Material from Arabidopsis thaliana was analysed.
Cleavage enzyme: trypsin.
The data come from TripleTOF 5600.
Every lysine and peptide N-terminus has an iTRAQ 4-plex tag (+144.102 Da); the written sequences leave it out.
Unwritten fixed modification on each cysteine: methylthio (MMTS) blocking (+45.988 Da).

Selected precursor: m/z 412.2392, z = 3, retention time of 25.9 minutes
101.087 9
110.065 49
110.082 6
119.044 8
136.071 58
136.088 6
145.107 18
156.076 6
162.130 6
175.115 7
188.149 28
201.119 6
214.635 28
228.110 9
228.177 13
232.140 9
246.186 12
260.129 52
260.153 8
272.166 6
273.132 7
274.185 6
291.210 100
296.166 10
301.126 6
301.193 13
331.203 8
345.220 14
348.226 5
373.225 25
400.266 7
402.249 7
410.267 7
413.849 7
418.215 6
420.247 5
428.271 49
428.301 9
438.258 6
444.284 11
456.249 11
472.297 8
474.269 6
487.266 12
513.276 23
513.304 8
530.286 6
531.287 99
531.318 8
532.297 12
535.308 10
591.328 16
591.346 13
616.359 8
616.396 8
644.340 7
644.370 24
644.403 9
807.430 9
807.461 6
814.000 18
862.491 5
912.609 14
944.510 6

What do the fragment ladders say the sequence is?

The 3+ precursor ion, m/z 412.2392, has neutral mass 1233.696 Da.

Stepping through the y ions from the C-terminus, beginning from water plus a proton (19.018):
y1 291.210: +272.192 = K(+144.10)
y2 428.271: +137.061 = H
y3 591.328: +163.057 = Y
y(n) 862.491: +271.163 = a gap of unknown composition
Subtract the last y ion from the whole peptide (MH+): 372.21 = maybe D + L/I, or E + V, or M + P, after taking off the terminal +144.10; order not shown

The b ladder begins at 1.007 (a proton) and is read from the N-terminus:
b2 373.225: +372.218 = maybe D + L/I, or E + V, after taking off the terminal +144.10; order not shown
b3 474.269: +101.044 = T
b4 531.287: +57.018 = G
b5 644.370: +113.083 = L/I
b6 807.430: +163.060 = Y
From: last b ion; to: whole peptide (MH+ - H2O); difference: 409.26 = maybe H + K(+144.10); order not shown

Together the steps give [372.218 Da]TGLYHK, with each open stretch written as its mass. L is written for L/I.

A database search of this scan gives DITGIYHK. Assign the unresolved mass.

(itraq4)-DI accounts for the 372.218 gap (calc. 372.213).
Calculated mass 1233.696 Da; observed 1233.696 Da.

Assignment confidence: almost certain, 99%
Labelled peaks:
- 291.210: y1+
- 531.287: b4+
- 428.271: y2+
- 214.635: y2++
- 373.225: b2+
- 644.370: b5+
- 513.276: b4-H2O+
- 591.328: y3+
- 345.220: a2+
- 456.249: b3-H2O+
- 296.166: y3++
- 232.140: a1+
- 807.430: b6+
- 273.132: internal YH-CO
- 274.185: y1-NH3+
- 301.126: internal YH
- 474.269: b3+
- 944.510: b7+
- 862.491: y6+